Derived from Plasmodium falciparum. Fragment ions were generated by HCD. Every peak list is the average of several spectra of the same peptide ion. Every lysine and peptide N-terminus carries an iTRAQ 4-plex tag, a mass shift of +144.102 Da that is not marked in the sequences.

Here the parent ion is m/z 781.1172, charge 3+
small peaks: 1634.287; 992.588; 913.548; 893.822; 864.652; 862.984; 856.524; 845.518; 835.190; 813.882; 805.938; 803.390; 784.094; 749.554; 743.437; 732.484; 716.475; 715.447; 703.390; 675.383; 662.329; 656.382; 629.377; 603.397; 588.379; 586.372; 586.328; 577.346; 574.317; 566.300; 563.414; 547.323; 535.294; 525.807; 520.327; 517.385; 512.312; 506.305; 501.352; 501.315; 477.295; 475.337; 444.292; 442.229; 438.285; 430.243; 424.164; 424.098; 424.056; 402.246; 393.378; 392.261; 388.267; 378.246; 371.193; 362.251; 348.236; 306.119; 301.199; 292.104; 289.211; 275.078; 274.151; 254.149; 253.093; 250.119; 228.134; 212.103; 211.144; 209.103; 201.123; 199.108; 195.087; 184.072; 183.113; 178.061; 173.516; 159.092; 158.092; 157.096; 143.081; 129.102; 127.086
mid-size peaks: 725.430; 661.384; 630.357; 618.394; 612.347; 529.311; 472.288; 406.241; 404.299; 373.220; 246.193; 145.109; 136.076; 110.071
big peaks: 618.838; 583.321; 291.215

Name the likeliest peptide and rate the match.
EVVGTLIGHDAIFNLVLDK
Confidence: secure, 99%

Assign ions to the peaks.
110.071: imm H; 129.102: VG-CO internal; 145.109: whole tag; 157.096: VG internal; 195.087: GH internal; 228.134: NL internal; 253.093: HD internal; 274.151: b1; 291.215: y1; 373.220: b2; 406.241: y2; 444.292: a3; 472.288: b3; 501.315: y3-H2O; 525.807: b9 2+; 529.311: b4; 574.317: b10-H2O 2+; 583.321: b10 2+; 612.347: b5-H2O; 618.394: y4; 618.838: b11 2+; 630.357: b5; 675.383: b12 2+; 715.447: a6; 725.430: b6-H2O; 743.437: b6; 805.938: b14 2+; 845.518: y6; 856.524: b7; 913.548: b8; 992.588: y7

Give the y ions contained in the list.
y1, y2, y4, y6 and y7.